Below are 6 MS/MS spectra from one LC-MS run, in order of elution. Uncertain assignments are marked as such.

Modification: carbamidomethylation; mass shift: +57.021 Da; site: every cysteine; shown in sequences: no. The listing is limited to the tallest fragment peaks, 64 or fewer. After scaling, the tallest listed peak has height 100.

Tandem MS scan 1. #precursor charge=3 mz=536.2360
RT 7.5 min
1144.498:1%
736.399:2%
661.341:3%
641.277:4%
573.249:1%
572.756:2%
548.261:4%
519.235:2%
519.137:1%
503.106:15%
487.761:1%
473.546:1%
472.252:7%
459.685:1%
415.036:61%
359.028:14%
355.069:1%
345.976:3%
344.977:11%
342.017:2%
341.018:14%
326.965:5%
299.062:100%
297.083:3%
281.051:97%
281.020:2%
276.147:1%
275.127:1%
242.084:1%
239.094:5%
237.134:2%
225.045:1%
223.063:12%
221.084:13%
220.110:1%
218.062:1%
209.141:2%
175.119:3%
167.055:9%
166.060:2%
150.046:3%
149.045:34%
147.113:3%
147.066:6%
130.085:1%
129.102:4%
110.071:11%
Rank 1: STHHGCEHICVNR, fairly high
Modified residues: only the fixed ones; Monoisotopic mass: 1605.6889 Da; Error: -1.7 ppm; Organism: Bos taurus
Peak identities:
1144.498:1% = y9
736.399:2% = none
661.341:3% = y5
641.277:4% = y10²⁺
573.249:1% = none
572.756:2% = y9²⁺
548.261:4% = y4
519.235:2% = none
519.137:1% = none
503.106:15% = none
487.761:1% = none
473.546:1% = y11³⁺
472.252:7% = none
459.685:1% = none
415.036:61% = none
359.028:14% = none
355.069:1% = none
345.976:3% = none
344.977:11% = none
342.017:2% = none
341.018:14% = none
326.965:5% = none
299.062:100% = none
297.083:3% = none
281.051:97% = none
281.020:2% = none
276.147:1% = none
275.127:1% = none
242.084:1% = none
239.094:5% = none
237.134:2% = none
225.045:1% = none
223.063:12% = none
221.084:13% = none
220.110:1% = none
218.062:1% = none
209.141:2% = none
175.119:3% = y1
167.055:9% = none
166.060:2% = none
150.046:3% = none
149.045:34% = none
147.113:3% = none
147.066:6% = none
130.085:1% = none
129.102:4% = none
110.071:11% = immonium H

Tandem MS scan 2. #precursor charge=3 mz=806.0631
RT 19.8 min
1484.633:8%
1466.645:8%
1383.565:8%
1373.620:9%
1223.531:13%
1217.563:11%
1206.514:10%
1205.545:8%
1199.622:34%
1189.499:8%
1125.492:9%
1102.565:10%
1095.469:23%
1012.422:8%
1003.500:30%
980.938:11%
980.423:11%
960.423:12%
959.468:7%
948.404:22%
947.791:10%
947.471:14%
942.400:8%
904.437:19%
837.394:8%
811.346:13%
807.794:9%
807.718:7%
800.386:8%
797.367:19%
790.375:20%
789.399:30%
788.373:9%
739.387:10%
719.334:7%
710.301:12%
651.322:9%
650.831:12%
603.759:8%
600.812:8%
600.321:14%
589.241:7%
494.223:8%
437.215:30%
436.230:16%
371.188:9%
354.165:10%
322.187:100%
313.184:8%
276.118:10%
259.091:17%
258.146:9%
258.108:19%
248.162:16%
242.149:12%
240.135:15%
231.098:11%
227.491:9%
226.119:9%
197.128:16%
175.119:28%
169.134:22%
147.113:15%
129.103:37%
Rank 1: EELEKDTDEKPVVDAQNEVTK, fairly high
Modified residues: none; Monoisotopic mass: 2415.1653 Da; Error: +0.9 ppm; Organism: Bos taurus
Peak identities:
1484.633:8% = none
1466.645:8% = none
1383.565:8% = none
1373.620:9% = none
1223.531:13% = none
1217.563:11% = b10
1206.514:10% = none
1205.545:8% = none
1199.622:34% = y11
1189.499:8% = none
1125.492:9% = none
1102.565:10% = y10
1095.469:23% = none
1012.422:8% = none
1003.500:30% = y9
980.938:11% = none
980.423:11% = none
960.423:12% = b8
959.468:7% = none
948.404:22% = none
947.791:10% = none
947.471:14% = none
942.400:8% = b8-H2O
904.437:19% = y8
837.394:8% = none
811.346:13% = none
807.794:9% = none
807.718:7% = none
800.386:8% = precursor-NH3³⁺
797.367:19% = none
790.375:20% = none
789.399:30% = y7
788.373:9% = none
739.387:10% = none
719.334:7% = none
710.301:12% = none
651.322:9% = none
650.831:12% = none
603.759:8% = none
600.812:8% = none
600.321:14% = y11²⁺
589.241:7% = none
494.223:8% = none
437.215:30% = none
436.230:16% = none
371.188:9% = none
354.165:10% = b3-H2O
322.187:100% = none
313.184:8% = none
276.118:10% = none
259.091:17% = b2
258.146:9% = none
258.108:19% = none
248.162:16% = y2
242.149:12% = none
240.135:15% = none
231.098:11% = a2
227.491:9% = none
226.119:9% = none
197.128:16% = none
175.119:28% = none
169.134:22% = none
147.113:15% = y1
129.103:37% = y1-H2O

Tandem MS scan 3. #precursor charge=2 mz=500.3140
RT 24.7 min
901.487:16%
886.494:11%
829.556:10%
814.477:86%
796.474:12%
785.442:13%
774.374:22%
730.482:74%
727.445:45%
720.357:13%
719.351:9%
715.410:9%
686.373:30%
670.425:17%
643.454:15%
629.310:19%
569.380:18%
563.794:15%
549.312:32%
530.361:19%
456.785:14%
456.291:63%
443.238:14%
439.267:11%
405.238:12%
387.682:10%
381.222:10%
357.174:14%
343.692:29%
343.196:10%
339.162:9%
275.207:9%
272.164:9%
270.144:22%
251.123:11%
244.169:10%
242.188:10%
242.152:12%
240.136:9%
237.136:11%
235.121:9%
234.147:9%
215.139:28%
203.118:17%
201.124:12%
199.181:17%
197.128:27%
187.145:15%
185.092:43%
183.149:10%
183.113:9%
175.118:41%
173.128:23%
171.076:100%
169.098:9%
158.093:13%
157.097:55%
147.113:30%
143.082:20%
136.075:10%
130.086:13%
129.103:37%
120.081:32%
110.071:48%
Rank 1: ATPVTAAKIK, fairly high
Modified residues: none; Monoisotopic mass: 998.6124 Da; Error: +1.0 ppm; Organism: Bos taurus
Peak identities:
901.487:16% = none
886.494:11% = none
829.556:10% = none
814.477:86% = none
796.474:12% = none
785.442:13% = none
774.374:22% = none
730.482:74% = y7
727.445:45% = none
720.357:13% = none
719.351:9% = none
715.410:9% = none
686.373:30% = none
670.425:17% = none
643.454:15% = none
629.310:19% = none
569.380:18% = none
563.794:15% = none
549.312:32% = none
530.361:19% = y5
456.785:14% = none
456.291:63% = none
443.238:14% = none
439.267:11% = none
405.238:12% = none
387.682:10% = none
381.222:10% = none
357.174:14% = none
343.692:29% = none
343.196:10% = none
339.162:9% = none
275.207:9% = none
272.164:9% = none
270.144:22% = b3
251.123:11% = none
244.169:10% = none
242.188:10% = y2-H2O
242.152:12% = a3
240.136:9% = none
237.136:11% = none
235.121:9% = none
234.147:9% = none
215.139:28% = none
203.118:17% = none
201.124:12% = none
199.181:17% = none
197.128:27% = none
187.145:15% = none
185.092:43% = none
183.149:10% = none
183.113:9% = none
175.118:41% = none
173.128:23% = none
171.076:100% = none
169.098:9% = none
158.093:13% = none
157.097:55% = none
147.113:30% = y1
143.082:20% = none
136.075:10% = none
130.086:13% = y1-NH3
129.103:37% = y1-H2O
120.081:32% = none
110.071:48% = none
Likely interfering peptide: ITVHFINR (2+, m/z 500.29): y1 175.118, b2 215.139, y4 549.312, y5 686.373, y6 785.442, y7 886.494

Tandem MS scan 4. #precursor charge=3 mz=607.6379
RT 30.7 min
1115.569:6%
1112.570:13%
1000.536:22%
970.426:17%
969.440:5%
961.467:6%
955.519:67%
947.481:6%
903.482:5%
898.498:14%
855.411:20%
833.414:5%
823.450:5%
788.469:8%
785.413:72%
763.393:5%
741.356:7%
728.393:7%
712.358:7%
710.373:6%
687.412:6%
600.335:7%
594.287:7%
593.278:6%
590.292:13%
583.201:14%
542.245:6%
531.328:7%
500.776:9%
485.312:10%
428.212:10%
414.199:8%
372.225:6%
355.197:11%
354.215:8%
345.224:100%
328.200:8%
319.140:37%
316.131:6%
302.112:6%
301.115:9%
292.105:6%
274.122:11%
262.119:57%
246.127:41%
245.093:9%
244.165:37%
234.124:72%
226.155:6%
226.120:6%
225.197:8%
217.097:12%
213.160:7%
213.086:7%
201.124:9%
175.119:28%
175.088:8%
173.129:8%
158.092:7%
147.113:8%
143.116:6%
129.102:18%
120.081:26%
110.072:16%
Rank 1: CIMTTVDPDTGVIDRK, fairly high
Modified residues: only the fixed ones; Monoisotopic mass: 1819.8808 Da; Error: +6.1 ppm; Organism: Bos taurus
Peak identities:
1115.569:6% = y10
1112.570:13% = none
1000.536:22% = y9
970.426:17% = none
969.440:5% = none
961.467:6% = none
955.519:67% = none
947.481:6% = none
903.482:5% = y8
898.498:14% = none
855.411:20% = none
833.414:5% = none
823.450:5% = none
788.469:8% = y7
785.413:72% = none
763.393:5% = none
741.356:7% = none
728.393:7% = none
712.358:7% = none
710.373:6% = none
687.412:6% = y6
600.335:7% = none
594.287:7% = none
593.278:6% = none
590.292:13% = none
583.201:14% = none
542.245:6% = none
531.328:7% = y4
500.776:9% = y9²⁺
485.312:10% = none
428.212:10% = none
414.199:8% = none
372.225:6% = none
355.197:11% = none
354.215:8% = none
345.224:100% = none
328.200:8% = none
319.140:37% = none
316.131:6% = none
302.112:6% = none
301.115:9% = none
292.105:6% = none
274.122:11% = b2
262.119:57% = none
246.127:41% = a2
245.093:9% = none
244.165:37% = none
234.124:72% = none
226.155:6% = none
226.120:6% = none
225.197:8% = none
217.097:12% = none
213.160:7% = none
213.086:7% = none
201.124:9% = none
175.119:28% = none
175.088:8% = none
173.129:8% = none
158.092:7% = none
147.113:8% = y1
143.116:6% = none
129.102:18% = y1-H2O
120.081:26% = none
110.072:16% = none

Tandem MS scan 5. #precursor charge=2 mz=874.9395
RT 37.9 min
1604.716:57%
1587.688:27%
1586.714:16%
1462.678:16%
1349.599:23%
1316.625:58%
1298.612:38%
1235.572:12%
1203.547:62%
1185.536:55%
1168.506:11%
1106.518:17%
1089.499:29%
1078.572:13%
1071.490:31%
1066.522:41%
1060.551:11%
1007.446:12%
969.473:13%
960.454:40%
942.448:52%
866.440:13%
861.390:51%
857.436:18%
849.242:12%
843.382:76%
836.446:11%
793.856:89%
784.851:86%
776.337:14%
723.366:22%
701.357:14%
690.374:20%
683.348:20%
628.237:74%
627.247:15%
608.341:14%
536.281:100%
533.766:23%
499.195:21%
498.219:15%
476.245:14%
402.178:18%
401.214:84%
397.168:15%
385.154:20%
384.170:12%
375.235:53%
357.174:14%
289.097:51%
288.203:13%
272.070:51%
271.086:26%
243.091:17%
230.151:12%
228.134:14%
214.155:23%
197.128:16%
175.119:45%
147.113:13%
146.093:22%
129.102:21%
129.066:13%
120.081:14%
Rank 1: TLSFSFPPHTVSGSER, medium or QCLAGRDRNTMLANK with an M+1 precursor, very low
Different peptides fit this precursor.
Peak identities for the first candidate:
1604.716:57% = none
1587.688:27% = none
1586.714:16% = none
1462.678:16% = none
1349.599:23% = none
1316.625:58% = none
1298.612:38% = none
1235.572:12% = none
1203.547:62% = none
1185.536:55% = none
1168.506:11% = none
1106.518:17% = none
1089.499:29% = none
1078.572:13% = none
1071.490:31% = none
1066.522:41% = y10
1060.551:11% = none
1007.446:12% = none
969.473:13% = y9
960.454:40% = none
942.448:52% = none
866.440:13% = none
861.390:51% = none
857.436:18% = none
849.242:12% = none
843.382:76% = none
836.446:11% = none
793.856:89% = none
784.851:86% = none
776.337:14% = none
723.366:22% = b14²⁺
701.357:14% = none
690.374:20% = none
683.348:20% = b6
628.237:74% = none
627.247:15% = none
608.341:14% = none
536.281:100% = b5
533.766:23% = y10²⁺
499.195:21% = none
498.219:15% = none
476.245:14% = y9-H2O²⁺
402.178:18% = none
401.214:84% = none
397.168:15% = none
385.154:20% = none
384.170:12% = none
375.235:53% = none
357.174:14% = none
289.097:51% = none
288.203:13% = none
272.070:51% = none
271.086:26% = none
243.091:17% = none
230.151:12% = none
228.134:14% = none
214.155:23% = none
197.128:16% = b2-H2O
175.119:45% = y1
147.113:13% = none
146.093:22% = none
129.102:21% = none
129.066:13% = none
120.081:14% = immonium F

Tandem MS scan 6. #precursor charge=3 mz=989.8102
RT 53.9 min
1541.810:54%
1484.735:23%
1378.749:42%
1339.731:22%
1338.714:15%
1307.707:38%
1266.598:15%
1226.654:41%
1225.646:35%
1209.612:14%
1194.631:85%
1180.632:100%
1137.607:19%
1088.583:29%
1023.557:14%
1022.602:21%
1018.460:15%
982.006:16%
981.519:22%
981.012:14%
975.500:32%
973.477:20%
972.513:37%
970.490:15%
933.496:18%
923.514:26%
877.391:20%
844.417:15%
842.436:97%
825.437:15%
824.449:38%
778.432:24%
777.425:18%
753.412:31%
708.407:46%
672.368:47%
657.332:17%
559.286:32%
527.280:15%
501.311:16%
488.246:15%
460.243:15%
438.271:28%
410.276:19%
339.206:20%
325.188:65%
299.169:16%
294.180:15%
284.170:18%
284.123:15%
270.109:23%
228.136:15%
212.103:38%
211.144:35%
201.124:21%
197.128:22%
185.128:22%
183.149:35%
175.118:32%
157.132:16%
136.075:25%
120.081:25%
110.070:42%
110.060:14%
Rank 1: ALNPNFCFLQCTSAYPLQPEDVNLR, fairly high
Modified residues: only the fixed ones; Monoisotopic mass: 2966.4055 Da; Error: +1.1 ppm; Organism: Bos taurus
Peak identities:
1541.810:54% = none
1484.735:23% = y13-NH3
1378.749:42% = none
1339.731:22% = none
1338.714:15% = none
1307.707:38% = none
1266.598:15% = none
1226.654:41% = none
1225.646:35% = none
1209.612:14% = none
1194.631:85% = none
1180.632:100% = y10
1137.607:19% = none
1088.583:29% = none
1023.557:14% = none
1022.602:21% = none
1018.460:15% = none
982.006:16% = none
981.519:22% = none
981.012:14% = none
975.500:32% = none
973.477:20% = none
972.513:37% = none
970.490:15% = y8
933.496:18% = none
923.514:26% = none
877.391:20% = none
844.417:15% = none
842.436:97% = y7
825.437:15% = none
824.449:38% = none
778.432:24% = none
777.425:18% = none
753.412:31% = none
708.407:46% = none
672.368:47% = none
657.332:17% = b6
559.286:32% = none
527.280:15% = none
501.311:16% = y4
488.246:15% = none
460.243:15% = none
438.271:28% = none
410.276:19% = none
339.206:20% = none
325.188:65% = int LNP
299.169:16% = b3
294.180:15% = none
284.170:18% = none
284.123:15% = none
270.109:23% = none
228.136:15% = none
212.103:38% = none
211.144:35% = none
201.124:21% = none
197.128:22% = none
185.128:22% = b2
183.149:35% = none
175.118:32% = y1
157.132:16% = a2
136.075:25% = immonium Y
120.081:25% = immonium F
110.070:42% = none
110.060:14% = none

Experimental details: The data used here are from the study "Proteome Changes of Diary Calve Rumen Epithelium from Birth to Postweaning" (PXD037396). The sample is from Bos taurus. Sample conditions: strain: Holstein; material: rumen epithelium. Enzyme used for proteolysis: trypsin. Note that the data were acquired on Q Exactive HF with HCD fragmentation.